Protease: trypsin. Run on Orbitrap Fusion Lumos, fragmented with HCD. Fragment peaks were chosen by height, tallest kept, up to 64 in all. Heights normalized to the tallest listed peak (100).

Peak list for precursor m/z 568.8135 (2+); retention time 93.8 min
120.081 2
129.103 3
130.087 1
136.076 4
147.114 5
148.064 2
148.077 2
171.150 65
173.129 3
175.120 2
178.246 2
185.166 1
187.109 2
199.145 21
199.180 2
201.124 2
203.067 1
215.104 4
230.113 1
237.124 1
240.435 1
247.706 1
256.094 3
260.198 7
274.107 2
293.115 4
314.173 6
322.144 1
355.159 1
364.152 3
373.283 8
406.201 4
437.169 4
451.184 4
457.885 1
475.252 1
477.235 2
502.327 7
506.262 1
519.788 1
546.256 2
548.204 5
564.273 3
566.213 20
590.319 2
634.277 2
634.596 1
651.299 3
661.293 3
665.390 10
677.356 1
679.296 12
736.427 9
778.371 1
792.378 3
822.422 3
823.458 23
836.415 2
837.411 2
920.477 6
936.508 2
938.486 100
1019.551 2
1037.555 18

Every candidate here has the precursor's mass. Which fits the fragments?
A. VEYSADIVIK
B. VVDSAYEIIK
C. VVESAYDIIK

Answer: B
Matches among the b and y ions: 4 for A, 11 for B and 6 for C.

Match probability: 99%
Ion assignments:
938.486 y(8)
171.150 a(2)
823.458 y(7)
199.145 b(2)
1037.555 y(9)
665.390 y(5)
736.427 y(6)
373.283 y(3)
502.327 y(4)
260.198 y(2)
920.477 y(8)-H2O
314.173 b(3)
147.114 y(1)
437.169 int. DSAY
293.115 int. YE
406.201 int. YEI
136.076 imm(Y)
451.184 int. SAYE
215.104 int. VD
129.103 y(1)-H2O
364.152 int. AYE
256.094 int. DSA-H2O
274.107 int. DSA
187.109 int. VD-CO
477.235 int. AYEI
1019.551 y(9)-H2O
322.144 int. SAY
203.067 int. DS
130.087 y(1)-NH3